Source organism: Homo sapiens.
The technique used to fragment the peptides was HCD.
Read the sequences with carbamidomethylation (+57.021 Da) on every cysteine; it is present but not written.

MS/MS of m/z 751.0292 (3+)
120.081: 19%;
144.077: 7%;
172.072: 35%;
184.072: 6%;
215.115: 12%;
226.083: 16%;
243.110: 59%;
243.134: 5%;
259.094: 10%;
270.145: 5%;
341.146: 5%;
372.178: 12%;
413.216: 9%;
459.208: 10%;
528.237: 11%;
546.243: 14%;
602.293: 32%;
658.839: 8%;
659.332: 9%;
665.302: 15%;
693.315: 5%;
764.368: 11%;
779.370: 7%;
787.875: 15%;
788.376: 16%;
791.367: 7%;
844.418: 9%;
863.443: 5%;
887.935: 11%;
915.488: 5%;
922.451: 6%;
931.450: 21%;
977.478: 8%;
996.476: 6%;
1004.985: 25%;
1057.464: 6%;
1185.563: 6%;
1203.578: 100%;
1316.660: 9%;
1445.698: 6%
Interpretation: NGAFSSIEEIPENVVHDHEK
How sure: 99%
PTMs: none
Chemical formula: C97H147N27O35
Mass error: +4.7 ppm
Matched intensity: 90%
Cleavages seen: 15 of 19
Order taken from the database: N1-G2, P11-E12, H18-K20
Assignments:
1203.578 y10
243.110 b3
172.072 b2
602.293 y10++
1004.985 y17++
931.450 y16++
120.081 Imm-F
226.083 b3-NH3
788.376 y13++ isotope
787.875 y13++
665.302 y5
372.178 internal IEE
215.115 a3
528.237 y4
764.368 y6
887.935 y15++
259.094 internal EE
459.208 internal SIEE
844.418 y14++
413.216 y3
1316.660 y11
977.478 y8
658.839 y11++
779.370 y13-NH3++
144.077 a2
922.451 y16-H2O++
1445.698 y12
1185.563 y10-H2O
996.476 y17-NH3++
863.443 y7
243.134 internal IE
341.146 internal PEN